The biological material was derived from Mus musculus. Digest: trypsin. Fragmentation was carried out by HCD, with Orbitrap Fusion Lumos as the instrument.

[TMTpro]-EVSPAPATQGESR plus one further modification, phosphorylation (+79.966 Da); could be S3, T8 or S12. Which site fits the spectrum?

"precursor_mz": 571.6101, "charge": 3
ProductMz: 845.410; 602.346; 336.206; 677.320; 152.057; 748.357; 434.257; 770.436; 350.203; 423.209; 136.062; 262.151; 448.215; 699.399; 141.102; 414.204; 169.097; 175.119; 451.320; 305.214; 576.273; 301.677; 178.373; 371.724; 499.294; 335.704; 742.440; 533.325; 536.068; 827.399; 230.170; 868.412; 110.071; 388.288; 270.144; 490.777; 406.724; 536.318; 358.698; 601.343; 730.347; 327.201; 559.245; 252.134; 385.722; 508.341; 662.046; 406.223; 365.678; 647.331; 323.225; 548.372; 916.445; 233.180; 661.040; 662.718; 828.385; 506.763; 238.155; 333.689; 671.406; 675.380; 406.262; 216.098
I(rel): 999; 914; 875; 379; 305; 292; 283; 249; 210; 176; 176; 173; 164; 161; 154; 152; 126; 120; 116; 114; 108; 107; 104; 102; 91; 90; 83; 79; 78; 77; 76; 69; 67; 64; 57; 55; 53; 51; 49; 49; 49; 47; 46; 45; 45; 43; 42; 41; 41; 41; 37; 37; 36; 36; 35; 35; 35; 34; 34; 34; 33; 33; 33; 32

The site is S3: [TMTpro]-EVS[Phospho]PAPATQGESR. Supporting ion data: y6+ at 677.320, y7+ at 748.357 and y8+ at 845.410. Fit: S3, not T8. Putting the modification on S3 matches y6+ at 677.320, y7+ at 748.357 and y8+ at 845.410; putting it on S12 does not.

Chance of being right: 99%
Peaks accounted for:
ion	m/z
int. PA-CO	141.102
int. PA	169.097
y1+	175.119
y4-NH3++	216.098
int. PAT-H2O	252.134
y2+	262.151
int. PAT	270.144
intact tag	305.214
y7-H2O++	365.678
a1+	406.262
y8-H2O++	414.204
y8++	423.209
b1+	434.257
y4+	448.215
b2+	533.325
y5-NH3+	559.245
y5+	576.273
b3-H3PO4+	602.346
y6+	677.320
b4-H3PO4+	699.399
y7-H2O+	730.347
y7+	748.357
b5-H3PO4+	770.436
y8-H2O+	827.399
y8-NH3+	828.385
y8+	845.410
b5+	868.412
y9+	916.445